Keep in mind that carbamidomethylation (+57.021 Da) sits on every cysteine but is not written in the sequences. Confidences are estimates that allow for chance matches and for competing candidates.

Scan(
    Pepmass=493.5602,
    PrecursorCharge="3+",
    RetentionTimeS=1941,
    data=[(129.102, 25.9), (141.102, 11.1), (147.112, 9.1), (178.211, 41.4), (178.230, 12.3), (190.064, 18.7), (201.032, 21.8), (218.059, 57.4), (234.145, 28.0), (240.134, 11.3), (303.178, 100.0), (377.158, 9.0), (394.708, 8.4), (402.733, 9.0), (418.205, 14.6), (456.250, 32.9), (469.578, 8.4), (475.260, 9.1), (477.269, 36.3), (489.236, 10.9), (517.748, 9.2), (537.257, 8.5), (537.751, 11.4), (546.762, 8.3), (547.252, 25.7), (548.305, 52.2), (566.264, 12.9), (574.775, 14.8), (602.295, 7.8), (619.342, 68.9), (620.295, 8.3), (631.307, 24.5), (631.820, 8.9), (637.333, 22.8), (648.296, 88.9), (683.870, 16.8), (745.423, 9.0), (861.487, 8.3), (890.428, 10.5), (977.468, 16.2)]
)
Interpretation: GCLGNSK[+114.0429]TEDQR
Chance of being right: 99%
Other contenders: none
Mods: a diglycine remnant of ubiquitin on K7; Theoretical neutral mass: 1477.6580 Da; Mass error: +0.6 ppm; Explained intensity: 46%; Bond coverage: 8 of 11; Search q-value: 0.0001; Neutral mass: 1477.659 Da; Order not shown by the fragments: G1-C2, G4-N5, Q11-R12
What each peak is:
a(2): 190.064
b(2): 218.059
y(2): 303.178
y(3): 418.205
y(7)++: 489.236
y(8)-H2O++: 537.257
y(8)-NH3++: 537.751
y(4): 547.252
y(9)-NH3++: 566.264
y(9)++: 574.775
y(10)++: 631.307
y(5): 648.296
y(6): 890.428
y(7): 977.468

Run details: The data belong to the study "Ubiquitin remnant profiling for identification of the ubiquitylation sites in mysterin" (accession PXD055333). The biological source of the sample is Homo sapiens. Sample details: strain: HEK293T; material: cells; extract: K-ε-GG ubiquitin remnant peptide enrichment. The digest was prepared with trypsin. Data were collected with HCD fragmentation on Orbitrap Fusion Lumos.